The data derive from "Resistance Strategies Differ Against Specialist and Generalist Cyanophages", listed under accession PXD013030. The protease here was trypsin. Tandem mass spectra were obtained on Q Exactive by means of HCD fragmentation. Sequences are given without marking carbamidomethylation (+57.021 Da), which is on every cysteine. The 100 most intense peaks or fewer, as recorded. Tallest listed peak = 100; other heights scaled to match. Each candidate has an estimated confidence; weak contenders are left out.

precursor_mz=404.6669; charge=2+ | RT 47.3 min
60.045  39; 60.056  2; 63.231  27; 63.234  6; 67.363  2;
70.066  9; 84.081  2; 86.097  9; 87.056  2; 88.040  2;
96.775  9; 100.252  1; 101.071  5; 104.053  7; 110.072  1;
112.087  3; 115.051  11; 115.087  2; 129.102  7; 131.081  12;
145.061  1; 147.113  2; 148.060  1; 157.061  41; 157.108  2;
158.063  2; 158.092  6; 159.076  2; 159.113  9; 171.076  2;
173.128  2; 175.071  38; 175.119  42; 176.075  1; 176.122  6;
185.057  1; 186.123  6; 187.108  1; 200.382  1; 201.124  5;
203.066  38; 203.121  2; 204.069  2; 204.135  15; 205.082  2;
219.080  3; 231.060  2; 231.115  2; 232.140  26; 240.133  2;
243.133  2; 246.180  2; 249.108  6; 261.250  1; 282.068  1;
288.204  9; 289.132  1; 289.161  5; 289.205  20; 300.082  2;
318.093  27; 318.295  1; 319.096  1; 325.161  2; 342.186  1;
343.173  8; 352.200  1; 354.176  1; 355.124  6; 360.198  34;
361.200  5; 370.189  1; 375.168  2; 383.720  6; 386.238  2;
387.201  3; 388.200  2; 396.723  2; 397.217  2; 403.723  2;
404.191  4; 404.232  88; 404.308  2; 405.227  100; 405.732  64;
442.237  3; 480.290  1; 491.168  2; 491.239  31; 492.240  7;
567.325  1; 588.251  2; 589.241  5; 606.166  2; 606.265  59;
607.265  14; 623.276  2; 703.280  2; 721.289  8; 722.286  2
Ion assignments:
175.119	y1 +R
232.140	y2 +G
360.198	y3 +Q
491.239	y4 +M
606.265	y5 +D
721.289	y6 +D
203.066	b2 +SD
318.093	b3 +D
157.108	y1-H2O
158.092	y1-NH3
342.186	y3-H2O
343.173	y3-NH3
588.251	y5-H2O
589.241	y5-NH3
703.280	y6-H2O
185.057	b2-H2O
300.082	b3-H2O
60.045	a1
175.071	a2
231.060	int. DD
88.040	D immonium
101.071	Q immonium
104.053	M immonium
112.087	R-NH3 immonium
176.075	a2 M+1
176.122	y1 M+1
204.069	b2 M+1
319.096	b3 M+1
361.200	y3 M+1
492.240	y4 M+1
607.265	y5 M+1
722.286	y6 M+1
Best match: SDDMQGR (confidence 0.99)
Modified residues: none
Calculated monoisotopic mass: 807.3181 Da
Error: +1.4 ppm
Matched intensity: 44%
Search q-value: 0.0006
Observed mass: 807.319 Da
Residues whose order the peaks leave open: none